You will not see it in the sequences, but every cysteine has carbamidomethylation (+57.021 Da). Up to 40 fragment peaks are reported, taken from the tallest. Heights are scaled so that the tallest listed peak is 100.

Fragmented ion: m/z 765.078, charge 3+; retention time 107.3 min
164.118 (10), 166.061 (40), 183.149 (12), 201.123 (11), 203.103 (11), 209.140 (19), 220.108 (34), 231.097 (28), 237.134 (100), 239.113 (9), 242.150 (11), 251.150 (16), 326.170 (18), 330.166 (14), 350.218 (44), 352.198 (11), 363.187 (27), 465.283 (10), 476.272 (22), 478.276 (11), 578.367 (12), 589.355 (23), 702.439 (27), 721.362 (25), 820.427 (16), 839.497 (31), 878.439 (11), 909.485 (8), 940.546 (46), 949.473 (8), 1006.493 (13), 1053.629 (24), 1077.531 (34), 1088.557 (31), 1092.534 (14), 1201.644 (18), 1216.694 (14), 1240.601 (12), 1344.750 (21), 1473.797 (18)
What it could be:
#1 VHLQQDVEGAYLTHLLLSEK, probability 0.99
Calculated monoisotopic mass: 2292.2114 Da; Share of listed intensity explained: 72%; Cleavages seen: 15 of 19; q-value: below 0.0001
Fragment ions:
363.187 → y3
476.272 → y4
589.355 → y5
702.439 → y6
839.497 → y7
940.546 → y8
1053.629 → y9
1216.694 → y10
1344.750 → y12
1473.797 → y13
237.134 → b2
350.218 → b3
478.276 → b4
721.362 → b6
820.427 → b7
949.473 → b8
1006.493 → b9
1077.531 → b10
1240.601 → b11
909.485 → b16(2+)
209.140 → a2
201.123 → internal LS
239.113 → internal TH
242.150 → internal LQ
251.150 → internal HL
330.166 → internal LSE
352.198 → internal LTH
465.283 → internal LTHL

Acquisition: Source organism: Dicentrarchus labrax. Experimental condition: material: liver; time: 85 days of feeding. Peptides were generated by digestion with trypsin. What were the spectra measured on? Q Exactive.